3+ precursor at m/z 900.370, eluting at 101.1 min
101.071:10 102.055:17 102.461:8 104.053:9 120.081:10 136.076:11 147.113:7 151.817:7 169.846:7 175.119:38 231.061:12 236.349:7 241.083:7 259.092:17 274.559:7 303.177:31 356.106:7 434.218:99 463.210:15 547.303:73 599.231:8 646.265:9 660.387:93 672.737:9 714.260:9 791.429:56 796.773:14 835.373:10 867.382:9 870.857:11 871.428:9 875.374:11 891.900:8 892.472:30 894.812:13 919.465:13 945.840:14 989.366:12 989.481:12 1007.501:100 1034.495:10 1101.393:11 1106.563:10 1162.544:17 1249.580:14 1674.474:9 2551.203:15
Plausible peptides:
1. QKDEDDEEEEDDDVDTMLIMQR selected as M+1 - probable
Modifications: none; Chemical formula: C106H168N28O50S2; Theoretical neutral mass: 2697.0906 Da; Bonds covered: 10 of 21; Protein match: Afadin (AFDN, P55196); Neutral mass: 2698.088 Da (M+1 peak)
Fragment annotation:
101.071: a1
102.055: E immonium
104.053: M immonium
120.081: b2-H2O^2+
175.119: y1
231.061: int. DD
241.083: int. EE-H2O
259.092: int. EE
303.177: y2
434.218: y3
547.303: y4
599.231: b5-NH3
660.387: y5
672.737: b11-H2O^2+
714.260: b6-NH3
791.429: y6
796.773: b13^2+
892.472: y7
894.812: b15-H2O^2+
989.366: b8
1007.501: y8
1101.393: b9-NH3
1106.563: y9

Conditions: Source organism: Homo sapiens. Conditions of this sample: strain: K562; material: cytoplasmic fraction; extract: total protein; method: nanoLC-MS/MS Q Exactive Plus, data-dependent. Proteolytic enzyme: trypsin. The experiment used HCD for fragmentation.